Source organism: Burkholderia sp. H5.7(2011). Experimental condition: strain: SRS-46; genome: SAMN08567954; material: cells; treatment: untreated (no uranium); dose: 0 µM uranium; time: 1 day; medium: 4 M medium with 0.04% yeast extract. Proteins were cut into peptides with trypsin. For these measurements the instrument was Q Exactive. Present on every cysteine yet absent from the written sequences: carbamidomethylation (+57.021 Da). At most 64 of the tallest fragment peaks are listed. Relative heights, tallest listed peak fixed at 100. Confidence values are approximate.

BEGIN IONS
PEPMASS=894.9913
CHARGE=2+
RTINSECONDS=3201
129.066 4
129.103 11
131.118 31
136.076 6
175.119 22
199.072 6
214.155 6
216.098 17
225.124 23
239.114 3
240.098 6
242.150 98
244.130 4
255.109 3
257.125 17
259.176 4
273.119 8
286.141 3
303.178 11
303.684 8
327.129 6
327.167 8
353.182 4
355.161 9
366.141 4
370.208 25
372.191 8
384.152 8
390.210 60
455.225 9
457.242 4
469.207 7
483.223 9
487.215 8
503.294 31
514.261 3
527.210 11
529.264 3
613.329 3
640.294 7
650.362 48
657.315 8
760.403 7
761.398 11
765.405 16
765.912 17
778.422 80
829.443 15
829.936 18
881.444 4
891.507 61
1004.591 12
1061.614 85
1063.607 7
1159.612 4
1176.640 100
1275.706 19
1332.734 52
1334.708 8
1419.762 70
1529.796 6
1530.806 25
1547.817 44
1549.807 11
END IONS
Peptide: IQQSGVDGLIQFLSQR
Match confidence: 0.99
Modifications: none | Molecular formula: C78H129N23O25 | Theoretical neutral mass: 1787.9530 Da | Precursor mass error: +8.4 ppm | Precursor neutral mass: 1787.968 Da | Stretches of unproven order: I1-Q2
Annotated peaks: 175.119 is y1, 214.155 is a2, 216.098 is internal-QS, 225.124 is b2-17, 242.150 is b2, 244.130 is internal-SGV, 255.109 is internal-QSG-18, 257.125 is internal-QQ, 273.119 is internal-QSG, 286.141 is internal-DGL, 303.178 is y2, 353.182 is b3-17, 370.208 is b3, 372.191 is internal-QSGV, 390.210 is y3, 457.242 is b4, 503.294 is y4, 514.261 is b5, 613.329 is b6, 650.362 is y5, 761.398 is y6-17, 765.405 is y14-18^2, 765.912 is y14-18^2 isotope, 778.422 is y6, 829.443 is y15-18^2, 829.936 is y15-17^2, 881.444 is b9-17, 891.507 is y7, 1004.591 is y8, 1061.614 is y9, 1159.612 is y10-17, 1176.640 is y10, 1275.706 is y11, 1332.734 is y12, 1419.762 is y13, 1530.806 is y14-17, 1547.817 is y14